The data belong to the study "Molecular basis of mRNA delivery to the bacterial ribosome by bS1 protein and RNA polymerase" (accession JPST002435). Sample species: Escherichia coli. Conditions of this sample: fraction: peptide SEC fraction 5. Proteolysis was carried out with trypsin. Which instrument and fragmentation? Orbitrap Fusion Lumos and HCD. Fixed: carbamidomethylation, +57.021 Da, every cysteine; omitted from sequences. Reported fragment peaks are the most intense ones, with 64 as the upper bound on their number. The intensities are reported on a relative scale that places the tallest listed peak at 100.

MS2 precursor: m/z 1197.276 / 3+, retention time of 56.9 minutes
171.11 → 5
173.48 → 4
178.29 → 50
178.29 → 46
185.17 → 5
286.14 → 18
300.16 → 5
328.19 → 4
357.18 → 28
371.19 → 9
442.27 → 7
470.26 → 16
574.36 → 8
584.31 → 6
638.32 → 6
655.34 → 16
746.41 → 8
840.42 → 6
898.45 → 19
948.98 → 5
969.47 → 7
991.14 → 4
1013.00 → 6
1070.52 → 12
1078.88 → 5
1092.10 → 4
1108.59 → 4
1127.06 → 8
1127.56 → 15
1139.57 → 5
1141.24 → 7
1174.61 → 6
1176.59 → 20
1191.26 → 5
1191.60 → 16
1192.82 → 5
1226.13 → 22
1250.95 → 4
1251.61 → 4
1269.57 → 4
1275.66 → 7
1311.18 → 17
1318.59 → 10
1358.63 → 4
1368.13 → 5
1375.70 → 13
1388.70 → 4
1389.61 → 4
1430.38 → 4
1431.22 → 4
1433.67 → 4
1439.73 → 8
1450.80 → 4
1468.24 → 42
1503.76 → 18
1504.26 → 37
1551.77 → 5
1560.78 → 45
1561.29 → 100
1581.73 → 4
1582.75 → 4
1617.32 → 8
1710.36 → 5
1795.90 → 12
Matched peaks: 574.36: y5, 746.41: y7, 1174.61: y12, 1388.70: y14, 1551.77: y15, 1795.90: y17, 898.45: y17^2, 948.98: y18^2, 1013.00: y19^2, 1070.52: y20^2, 1127.06: y21^2, 1176.59: y22^2, 1226.13: y23^2, 1275.66: y24^2, 1311.18: y25^2, 1375.70: y26^2, 1439.73: y27^2, 1468.24: y28^2, 1503.76: y29^2, 1560.78: y30^2, 1617.32: y31^2, 1710.36: y33^2, 171.11: b2, 286.14: b3, 357.18: b4, 470.26: b5, 584.31: b6, 655.34: b7, 840.42: b9, 969.47: b10, 1139.57: b12, 1450.80: b15, 1431.22: y27-NH3^2, 638.32: b7-NH3, 442.27: a5, 1191.26: precursor-H2O^3, 1191.60: precursor-NH3^3, 300.16: int(DAI), 328.19: int(VLD), 1127.56: y21^2 isotope, 1504.26: y29^2 isotope, 1561.29: y30^2 isotope
Top hit: AVDAINAGQEAVVVLDQTPFYAE[Methyl]SGGQVGDKGELK
Estimated probability: 85%
Could also be: n/a
Modifications: methylation on E23
Elemental formula: C157H249N41O55
Calculated monoisotopic mass: 3588.7948 Da
Intensity explained: 76%
Cleavages seen: 22 of 34
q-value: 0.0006
Protein: Alanine--tRNA ligase (alaS, Q8X3W8)
Taxon: Escherichia coli
Order taken from the database: A1-V2, P19-F20, A22-E23, S24-V28, G29-D30, K31-K35